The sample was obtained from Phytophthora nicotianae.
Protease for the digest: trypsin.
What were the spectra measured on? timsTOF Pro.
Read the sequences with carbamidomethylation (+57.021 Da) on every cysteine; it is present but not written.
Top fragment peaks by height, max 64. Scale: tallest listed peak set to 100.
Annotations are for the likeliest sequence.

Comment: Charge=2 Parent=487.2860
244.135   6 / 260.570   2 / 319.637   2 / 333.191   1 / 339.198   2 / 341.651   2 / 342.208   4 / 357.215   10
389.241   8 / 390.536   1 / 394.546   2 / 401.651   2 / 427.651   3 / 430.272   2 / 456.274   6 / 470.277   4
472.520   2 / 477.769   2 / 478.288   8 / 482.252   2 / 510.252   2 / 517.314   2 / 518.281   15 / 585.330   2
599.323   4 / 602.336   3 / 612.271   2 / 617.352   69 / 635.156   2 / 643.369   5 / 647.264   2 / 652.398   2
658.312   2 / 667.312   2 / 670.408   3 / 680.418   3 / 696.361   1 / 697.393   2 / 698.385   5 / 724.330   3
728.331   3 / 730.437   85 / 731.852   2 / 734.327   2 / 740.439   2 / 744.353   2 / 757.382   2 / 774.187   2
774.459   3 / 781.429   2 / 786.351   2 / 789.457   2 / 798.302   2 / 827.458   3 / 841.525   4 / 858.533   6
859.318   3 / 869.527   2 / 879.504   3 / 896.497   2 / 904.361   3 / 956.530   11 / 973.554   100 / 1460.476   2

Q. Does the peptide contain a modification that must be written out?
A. The answer is no.

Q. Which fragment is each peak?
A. 389.241 (y3 +LEK), 518.281 (y4 +E), 617.352 (y5 +V), 730.437 (y6 +I), 858.533 (y7 +K), 357.215 (b3 +DKI), 585.330 (b5 +VE), 827.458 (b7 +LE), 973.554 (precursor)

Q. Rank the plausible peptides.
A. {"DKIVELEK": "99%"}

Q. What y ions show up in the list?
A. y3, y4, y5, y6 and y7.

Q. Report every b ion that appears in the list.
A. b3, b5 and b7.

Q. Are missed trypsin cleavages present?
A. Missed after K2; count 1.

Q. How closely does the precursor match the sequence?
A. The m/z calculates to 487.2819, so the error is +8.5 ppm.